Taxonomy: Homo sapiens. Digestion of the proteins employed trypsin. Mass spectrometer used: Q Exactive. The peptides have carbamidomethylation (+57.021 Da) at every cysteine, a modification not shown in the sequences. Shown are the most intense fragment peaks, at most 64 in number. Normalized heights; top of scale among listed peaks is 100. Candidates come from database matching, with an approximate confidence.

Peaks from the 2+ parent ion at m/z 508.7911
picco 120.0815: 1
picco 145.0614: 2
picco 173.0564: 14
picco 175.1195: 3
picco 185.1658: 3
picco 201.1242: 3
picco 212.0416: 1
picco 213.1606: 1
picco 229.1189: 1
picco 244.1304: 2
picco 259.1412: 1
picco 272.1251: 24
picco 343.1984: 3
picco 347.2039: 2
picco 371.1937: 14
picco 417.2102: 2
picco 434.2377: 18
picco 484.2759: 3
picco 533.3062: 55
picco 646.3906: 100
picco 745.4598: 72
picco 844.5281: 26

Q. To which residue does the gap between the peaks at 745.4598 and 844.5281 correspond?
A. Peak-to-peak difference 99.0683; matches valine (V), residue mass 99.0684.

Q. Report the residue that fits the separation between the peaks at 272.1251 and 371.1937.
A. gap=99.0686; residue=valine (V); residue mass=99.0684

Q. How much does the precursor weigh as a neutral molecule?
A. That works out to 1015.568 Da: (m/z − 1.00728) × 2.

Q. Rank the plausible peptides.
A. (carb)-EVVIVSATR (prob. 90%)

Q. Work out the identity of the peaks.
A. 145.06 -> a1 | 173.06 -> b1 | 175.12 -> y1 | 185.17 -> int VI-CO | 213.16 -> int VI | 244.13 -> a2 | 259.14 -> y2-NH3 | 272.13 -> b2 | 343.20 -> a3 | 347.20 -> y3 | 371.19 -> b3 | 417.21 -> y4-NH3 | 434.24 -> y4 | 484.28 -> b4 | 533.31 -> y5 | 646.39 -> y6 | 745.46 -> y7 | 844.53 -> y8

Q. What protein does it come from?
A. Acetyl-CoA acetyltransferase, mitochondrial (ACAT1, P24752), residues 41 to 49.

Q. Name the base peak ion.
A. What appears at m/z 646.3906 is y6, namely the last 6 residues (IVSATR), charge 1+.